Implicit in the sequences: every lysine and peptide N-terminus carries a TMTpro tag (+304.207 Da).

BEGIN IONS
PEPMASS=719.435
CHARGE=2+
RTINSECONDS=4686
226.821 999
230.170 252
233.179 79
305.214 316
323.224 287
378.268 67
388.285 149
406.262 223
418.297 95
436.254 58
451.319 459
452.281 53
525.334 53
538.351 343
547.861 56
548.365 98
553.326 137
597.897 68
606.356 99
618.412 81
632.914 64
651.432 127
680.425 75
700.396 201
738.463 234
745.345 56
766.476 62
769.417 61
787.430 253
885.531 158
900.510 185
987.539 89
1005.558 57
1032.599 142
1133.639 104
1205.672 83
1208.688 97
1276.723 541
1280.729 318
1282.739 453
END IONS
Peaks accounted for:
cleaved tag	305.214
a1+	378.268
b1+	406.262
y1+	451.319
a2+	525.334
y2+	538.351
b2+	553.326
y3+	651.432
b3+	700.396
y4+	738.463
b4-H2O+	769.417
b4+	787.430
y5+	885.531
b5+	900.510
b6+	987.539
y6+	1032.599
Interpretation: TFFSLSK [very strong]
Modified residues: only the fixed ones | Calculated monoisotopic mass: 1436.8524 Da | Matched intensity: 42% | Cleavages seen: 6 of 6 | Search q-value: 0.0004 | Measured neutral mass: 1436.855 Da | Order not fixed by the main ion series: none

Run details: The proteins had been digested by trypsin. For these measurements the instrument was Orbitrap Fusion Lumos.